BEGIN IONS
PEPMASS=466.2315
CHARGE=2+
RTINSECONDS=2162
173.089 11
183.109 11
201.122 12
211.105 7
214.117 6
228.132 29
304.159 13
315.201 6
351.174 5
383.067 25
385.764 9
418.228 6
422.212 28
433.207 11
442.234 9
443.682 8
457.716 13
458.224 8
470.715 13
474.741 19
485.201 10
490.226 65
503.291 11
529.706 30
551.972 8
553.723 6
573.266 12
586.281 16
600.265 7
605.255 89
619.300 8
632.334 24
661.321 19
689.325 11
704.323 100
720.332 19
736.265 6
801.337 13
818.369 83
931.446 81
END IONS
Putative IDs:
  INVDGEER [highly likely, 90%]
Formula: C37H62N12O16 | Calculated monoisotopic mass: 930.4407 Da | Share of listed intensity explained: 59% | Bonds covered: 6 of 7 | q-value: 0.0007 | Precursor neutral mass: 930.448 Da
Marked peaks:
m/z 211.105: b(2)-NH3
m/z 228.132: b(2)
m/z 304.159: y(2)
m/z 433.207: y(3)
m/z 442.234: b(4)
m/z 457.716: parent-NH3(2+)
m/z 490.226: y(4)
m/z 605.255: y(5)
m/z 704.323: y(6)
m/z 801.337: y(7)-NH3
m/z 818.369: y(7)
m/z 931.446: parent

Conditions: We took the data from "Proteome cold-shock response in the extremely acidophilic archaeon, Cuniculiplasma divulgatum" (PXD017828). The analysed material came from Cuniculiplasma divulgatum. The study asks how the acidophilic archaeon Cuniculiplasma divulgatum responds to a short cold shock. Triplicate exponential cultures grown at 37 °C were split; one half was placed at 0 °C for 3 h while the other half stayed at 37 °C, and intracellular proteomes were compared by label-free quantification. The protease here was trypsin.